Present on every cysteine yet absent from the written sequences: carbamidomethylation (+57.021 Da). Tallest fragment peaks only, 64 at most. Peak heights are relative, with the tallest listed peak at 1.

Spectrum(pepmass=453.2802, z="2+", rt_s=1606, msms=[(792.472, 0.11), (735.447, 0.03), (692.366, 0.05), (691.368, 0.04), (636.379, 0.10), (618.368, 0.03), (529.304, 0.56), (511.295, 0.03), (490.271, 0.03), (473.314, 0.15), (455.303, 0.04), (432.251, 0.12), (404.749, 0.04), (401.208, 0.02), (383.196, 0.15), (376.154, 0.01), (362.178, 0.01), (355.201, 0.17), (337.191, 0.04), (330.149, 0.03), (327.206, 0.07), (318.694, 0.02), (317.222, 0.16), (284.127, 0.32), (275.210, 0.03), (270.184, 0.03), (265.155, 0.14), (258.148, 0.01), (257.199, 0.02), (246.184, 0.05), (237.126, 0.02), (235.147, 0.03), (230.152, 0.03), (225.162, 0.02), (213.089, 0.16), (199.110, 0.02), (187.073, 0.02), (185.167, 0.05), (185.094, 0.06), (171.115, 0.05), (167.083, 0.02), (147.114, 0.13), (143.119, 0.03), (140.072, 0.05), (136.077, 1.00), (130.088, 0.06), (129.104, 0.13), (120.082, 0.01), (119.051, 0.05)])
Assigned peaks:
147.114 → y1 +K
275.210 → y2 +K
473.314 → y4 +PT
636.379 → y5 +Y
318.694 → y5^2+
735.447 → y6 +V
792.472 → y7 +G
171.115 → b2 +LG
270.184 → b3 +V
129.104 → y1-H2O
130.088 → y1-NH3
257.199 → y2-H2O
455.303 → y4-H2O
618.368 → y5-H2O
143.119 → a2
327.206 → internal PTK
362.178 → internal YPT
490.271 → internal YPTK
136.077 → imm. Y
Proposed peptide: LGVYPTKK
Estimated confidence: 0.99
Mods: none; Precursor error: +8.4 ppm; Source protein: Non-structural maintenance of chromosomes element 3 homolog (NSMCE3, Q96MG7); Protein positions: 205-212; Species: Homo sapiens; Neutral mass: 904.546 Da; Residues whose order the peaks leave open: P5-T6

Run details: The sample was prepared from Homo sapiens. The sample was digested using trypsin. Acquired with HCD fragmentation.